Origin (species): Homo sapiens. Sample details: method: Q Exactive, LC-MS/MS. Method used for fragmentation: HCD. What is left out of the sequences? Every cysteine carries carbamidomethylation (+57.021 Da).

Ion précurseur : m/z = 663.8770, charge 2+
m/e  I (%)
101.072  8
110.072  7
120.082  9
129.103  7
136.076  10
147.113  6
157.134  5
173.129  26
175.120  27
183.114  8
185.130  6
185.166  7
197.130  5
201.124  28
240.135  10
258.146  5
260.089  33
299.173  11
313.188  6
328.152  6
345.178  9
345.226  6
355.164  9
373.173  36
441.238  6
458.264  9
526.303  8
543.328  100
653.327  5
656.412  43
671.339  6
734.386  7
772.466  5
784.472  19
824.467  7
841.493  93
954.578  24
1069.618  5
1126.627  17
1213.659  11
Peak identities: {"543.33": "y_5", "841.49": "y_8", "656.41": "y_6", "373.17": "b_4", "260.09": "internal SGD", "201.12": "b_2", "175.12": "y_1", "173.13": "a_2", "954.58": "y_9", "784.47": "y_7", "1126.63": "y_11", "299.17": "internal LGQ", "1213.66": "y_12", "240.14": "b_3-H2O", "345.18": "a_4", "355.16": "b_4-H2O", "101.07": "immonium Q", "526.30": "y_5-NH3", "183.11": "b_2-H2O", "824.47": "y_8-NH3", "671.34": "b_7", "345.23": "y_3", "258.15": "b_3", "653.33": "b_7-H2O"}
Leading candidate: LSGDLGQLPTGIR (near certain)
PTMs: none
Calculated monoisotopic mass: 1325.7303 Da
Precursor error: +6.9 ppm
From protein: Phosphoenolpyruvate carboxykinase [GTP], mitochondrial (PCK2, Q16822)
Taxon: Homo sapiens
Measured neutral mass: 1325.739 Da
Order not shown by the fragments: P9-T10, G11-I12